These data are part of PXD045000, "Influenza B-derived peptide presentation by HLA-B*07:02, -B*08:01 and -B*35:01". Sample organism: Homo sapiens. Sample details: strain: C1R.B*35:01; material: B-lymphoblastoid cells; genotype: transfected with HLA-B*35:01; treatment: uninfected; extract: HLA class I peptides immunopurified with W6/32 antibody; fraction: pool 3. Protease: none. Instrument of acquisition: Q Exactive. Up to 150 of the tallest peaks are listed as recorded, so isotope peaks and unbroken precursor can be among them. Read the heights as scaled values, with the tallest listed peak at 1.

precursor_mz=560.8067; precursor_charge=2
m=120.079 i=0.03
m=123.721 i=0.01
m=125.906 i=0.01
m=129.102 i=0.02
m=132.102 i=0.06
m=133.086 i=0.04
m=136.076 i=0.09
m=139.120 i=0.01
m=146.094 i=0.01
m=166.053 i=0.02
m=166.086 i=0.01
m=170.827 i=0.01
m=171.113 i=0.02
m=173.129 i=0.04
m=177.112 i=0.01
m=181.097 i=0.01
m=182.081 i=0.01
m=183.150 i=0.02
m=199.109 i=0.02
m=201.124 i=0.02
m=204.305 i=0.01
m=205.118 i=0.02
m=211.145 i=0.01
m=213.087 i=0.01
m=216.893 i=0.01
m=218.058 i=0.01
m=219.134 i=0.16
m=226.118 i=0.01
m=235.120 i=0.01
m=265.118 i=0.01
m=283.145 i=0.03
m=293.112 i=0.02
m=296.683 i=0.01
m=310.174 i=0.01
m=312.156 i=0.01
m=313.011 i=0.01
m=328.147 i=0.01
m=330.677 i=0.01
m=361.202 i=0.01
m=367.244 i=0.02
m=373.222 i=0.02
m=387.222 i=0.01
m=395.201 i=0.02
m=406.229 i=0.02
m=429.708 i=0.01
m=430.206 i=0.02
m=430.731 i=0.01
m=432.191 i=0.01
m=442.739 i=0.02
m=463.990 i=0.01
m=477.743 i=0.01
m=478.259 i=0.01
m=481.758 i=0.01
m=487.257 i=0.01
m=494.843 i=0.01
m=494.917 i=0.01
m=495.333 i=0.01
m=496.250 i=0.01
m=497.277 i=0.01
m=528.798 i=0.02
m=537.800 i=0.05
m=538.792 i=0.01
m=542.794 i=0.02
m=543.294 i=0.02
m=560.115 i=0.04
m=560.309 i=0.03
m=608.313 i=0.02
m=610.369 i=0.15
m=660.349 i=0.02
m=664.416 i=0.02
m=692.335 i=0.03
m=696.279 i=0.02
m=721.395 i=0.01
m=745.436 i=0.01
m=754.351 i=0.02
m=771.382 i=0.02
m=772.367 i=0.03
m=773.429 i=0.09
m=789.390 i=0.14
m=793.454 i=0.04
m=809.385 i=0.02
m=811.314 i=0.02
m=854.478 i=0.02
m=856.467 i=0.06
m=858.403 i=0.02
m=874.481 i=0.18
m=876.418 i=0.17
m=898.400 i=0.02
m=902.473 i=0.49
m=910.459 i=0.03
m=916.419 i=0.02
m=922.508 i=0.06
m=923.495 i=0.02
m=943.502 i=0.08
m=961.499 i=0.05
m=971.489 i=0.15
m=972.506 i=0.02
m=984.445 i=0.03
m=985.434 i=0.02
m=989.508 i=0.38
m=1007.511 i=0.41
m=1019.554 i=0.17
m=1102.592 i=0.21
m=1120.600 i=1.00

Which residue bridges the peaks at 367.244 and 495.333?
Peak-to-peak difference 128.089; matches lysine (K), residue mass 128.095.

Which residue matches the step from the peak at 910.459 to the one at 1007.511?
The peaks are 97.052 apart, matching proline (P) with residue mass 97.053.

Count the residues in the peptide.
9 residues.

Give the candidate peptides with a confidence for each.
- LPRKDYESL: very high

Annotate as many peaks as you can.
1120.600	precursor
902.473	b7
1007.511	y8
989.508	b8
874.481	a7
219.134	y2
610.369	b5
971.489	b8-H2O
789.390	internal PRKDYE
773.429	b6
136.076	immonium Y
132.102	y1
910.459	y7
201.124	y2-H2O
367.244	b3
442.739	b7-H2O++
660.349	internal PRKDY
183.150	a2
754.351	y6
745.436	a6
387.222	b6++
495.333	b4
296.683	b5-H2O++
211.145	b2

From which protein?
H(+)/Cl(-) exchange transporter 6 (CLCN6, P51797), residues 43 to 51.

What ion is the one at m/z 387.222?
m/z 387.222 is labelled b6++, which refers to the first 6 residues (LPRKDY), charge 2+.